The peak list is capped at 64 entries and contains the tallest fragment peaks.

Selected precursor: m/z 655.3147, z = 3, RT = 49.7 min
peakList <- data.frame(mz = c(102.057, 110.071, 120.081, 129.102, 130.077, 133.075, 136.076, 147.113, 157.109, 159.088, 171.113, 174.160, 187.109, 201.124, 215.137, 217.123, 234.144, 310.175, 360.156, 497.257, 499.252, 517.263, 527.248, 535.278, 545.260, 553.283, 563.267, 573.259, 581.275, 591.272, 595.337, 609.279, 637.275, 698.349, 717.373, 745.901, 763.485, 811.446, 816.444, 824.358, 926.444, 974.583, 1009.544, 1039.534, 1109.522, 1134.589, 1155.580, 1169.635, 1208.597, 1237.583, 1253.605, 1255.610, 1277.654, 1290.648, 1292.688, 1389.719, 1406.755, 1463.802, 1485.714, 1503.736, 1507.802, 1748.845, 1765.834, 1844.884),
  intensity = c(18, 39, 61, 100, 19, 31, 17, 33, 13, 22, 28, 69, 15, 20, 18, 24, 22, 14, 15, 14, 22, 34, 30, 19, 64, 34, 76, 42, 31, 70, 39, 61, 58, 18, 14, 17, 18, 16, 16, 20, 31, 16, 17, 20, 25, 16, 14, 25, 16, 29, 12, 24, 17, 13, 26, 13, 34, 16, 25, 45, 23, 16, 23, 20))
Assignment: TPFDPEHTIESTFQ[Deamidated]VSK
Certainty: very likely
Alternatives: none
Modified residues: deamidation on Q14
Monoisotopic mass: 1962.9211 Da
Error: +0.6 ppm
Explained intensity: 29%
Precursor neutral mass: 1962.922 Da
Fragment ions: y1-H2O (129.102), imm(F) (120.081), y13 (1503.736), imm(H) (110.071), y1 (147.113), y8 (926.444), a2 (171.113), y13-H2O (1485.714), y15 (1765.834), y2 (234.144), b7 (824.358), y9 (1039.534), y16-H2O (1844.884), imm(E) (102.057), y11 (1277.654), int(PFD) (360.156)

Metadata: The digest was prepared with trypsin.